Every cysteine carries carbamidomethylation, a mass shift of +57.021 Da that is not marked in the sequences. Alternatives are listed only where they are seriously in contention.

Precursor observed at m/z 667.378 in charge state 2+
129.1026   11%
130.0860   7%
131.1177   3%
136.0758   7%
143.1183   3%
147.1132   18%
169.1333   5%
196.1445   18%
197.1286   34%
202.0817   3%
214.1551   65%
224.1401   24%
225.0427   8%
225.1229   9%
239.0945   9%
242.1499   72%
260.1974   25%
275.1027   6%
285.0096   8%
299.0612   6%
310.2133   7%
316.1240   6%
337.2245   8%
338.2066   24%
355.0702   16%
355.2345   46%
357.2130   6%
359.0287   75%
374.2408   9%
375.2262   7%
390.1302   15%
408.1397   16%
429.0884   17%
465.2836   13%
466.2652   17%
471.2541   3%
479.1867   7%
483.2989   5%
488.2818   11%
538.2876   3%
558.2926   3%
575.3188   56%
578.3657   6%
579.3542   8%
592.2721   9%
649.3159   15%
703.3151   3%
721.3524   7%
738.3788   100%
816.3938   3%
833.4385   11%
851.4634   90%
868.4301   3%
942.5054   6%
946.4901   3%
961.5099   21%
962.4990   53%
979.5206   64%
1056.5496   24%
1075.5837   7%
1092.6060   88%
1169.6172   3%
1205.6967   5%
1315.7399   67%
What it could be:
- QLLQLYSNNLK (0.99)
Cleavages seen: 10 of 10; Protein: EIF-2-alpha kinase activator GCN1 (LOC113504678, A0A7E5WRW0); Protein's organism: Trichoplusia ni; Observed mass: 1332.741 Da; Residues whose order the peaks leave open: none
Peak labels: 738.3788 [y6]; 851.4634 [y7]; 1092.6060 [y9]; 242.1499 [b2]; 214.1551 [a2]; 979.5206 [y8]; 575.3188 [y5]; 962.4990 [y8-NH3]; 355.2345 [b3]; 260.1974 [y2]; 338.2066 [b3-NH3]; 224.1401 [b2-H2O]; 1056.5496 [b9-H2O]; 961.5099 [y8-H2O]; 147.1132 [y1]; 466.2652 [b4-NH3]; 465.2836 [b4-H2O]; 488.2818 [y4]; 129.1026 [y1-H2O]; 374.2408 [y3]; 225.1229 [b2-NH3]; 337.2245 [b3-H2O]; 579.3542 [b5-NH3]; 721.3524 [y6-NH3]; 136.0758 [imm Y]; 1075.5837 [y9-NH3]; 479.1867 [int. YSNN]; 130.0860 [y1-NH3]; 942.5054 [b8-H2O]; 578.3657 [b5-H2O]; 316.1240 [int. SNN]; 357.2130 [y3-NH3]; 1205.6967 [y10]; 471.2541 [y4-NH3]; 558.2926 [y5-NH3]; 202.0817 [int. SN]

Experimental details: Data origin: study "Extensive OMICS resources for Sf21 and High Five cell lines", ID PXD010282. Species in the dataset: Spodoptera frugiperda and Trichoplusia ni. Sample details: strain: High Five; material: cells; extract: tryptic peptides, high pH reversed-phase prefractionated; method: MaxQuant Andromeda peak list, HCD FTMS. The digest was prepared with trypsin. Fragments with a clear isotope pattern were recalculated as singly charged ions.